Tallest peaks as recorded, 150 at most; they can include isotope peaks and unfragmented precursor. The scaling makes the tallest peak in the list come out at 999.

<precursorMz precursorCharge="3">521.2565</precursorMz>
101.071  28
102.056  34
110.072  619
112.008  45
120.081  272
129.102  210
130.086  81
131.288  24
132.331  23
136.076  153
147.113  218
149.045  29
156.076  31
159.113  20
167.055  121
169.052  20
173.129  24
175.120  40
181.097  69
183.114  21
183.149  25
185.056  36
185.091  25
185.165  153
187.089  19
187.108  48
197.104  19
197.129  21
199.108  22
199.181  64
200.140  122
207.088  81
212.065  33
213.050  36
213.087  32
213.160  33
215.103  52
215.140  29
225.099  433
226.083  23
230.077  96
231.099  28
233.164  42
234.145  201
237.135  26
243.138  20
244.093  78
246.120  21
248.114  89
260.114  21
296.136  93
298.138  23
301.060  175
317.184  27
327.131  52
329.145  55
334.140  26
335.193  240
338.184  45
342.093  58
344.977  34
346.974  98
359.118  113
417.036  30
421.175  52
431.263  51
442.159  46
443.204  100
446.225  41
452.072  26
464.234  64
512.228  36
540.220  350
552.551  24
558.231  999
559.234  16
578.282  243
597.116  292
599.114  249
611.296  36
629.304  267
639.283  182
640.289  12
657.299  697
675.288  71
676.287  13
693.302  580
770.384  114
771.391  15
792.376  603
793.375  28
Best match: HSAFDVLVDNETSK, 99%
Modified residues: none; Error: +3.6 ppm; Matched intensity: 74%; Neutral mass: 1560.748 Da; Order not fixed by the main ion series: H1-S2
Peaks accounted for: 558.23 -> b5; 657.30 -> b6; 110.07 -> immonium H; 792.38 -> y7; 693.30 -> y6; 225.10 -> b2; 540.22 -> b5-H2O; 120.08 -> immonium F; 629.30 -> a6; 578.28 -> y5; 335.19 -> y3; 147.11 -> y1; 129.10 -> y1-H2O; 234.15 -> y2; 639.28 -> b6-H2O; 185.17 -> internal VL-CO; 770.38 -> b7; 359.12 -> internal DNE; 443.20 -> b4; 230.08 -> internal DN; 296.14 -> b3; 207.09 -> b2-H2O; 130.09 -> y1-NH3; 244.09 -> internal NE; 464.23 -> y4; 329.15 -> internal VDN; 421.18 -> internal SAFD; 215.10 -> internal DV; 187.11 -> internal DV-CO; 446.23 -> y4-H2O; 102.06 -> immonium E; 213.16 -> internal VL; 213.09 -> internal ET-H2O; 231.10 -> internal ET; 793.38 -> y7 isotope; 317.18 -> y3-H2O; 334.14 -> internal AFD; 226.08 -> internal NE-H2O; 197.10 -> a2; 559.23 -> b5 isotope; 771.39 -> b7 isotope; 640.29 -> b6-H2O isotope

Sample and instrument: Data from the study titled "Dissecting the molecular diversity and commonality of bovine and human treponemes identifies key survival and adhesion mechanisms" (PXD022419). Sample details: organism: Treponema pedis; material: cell pellet. Cleavage enzyme: trypsin. Run on Q Exactive.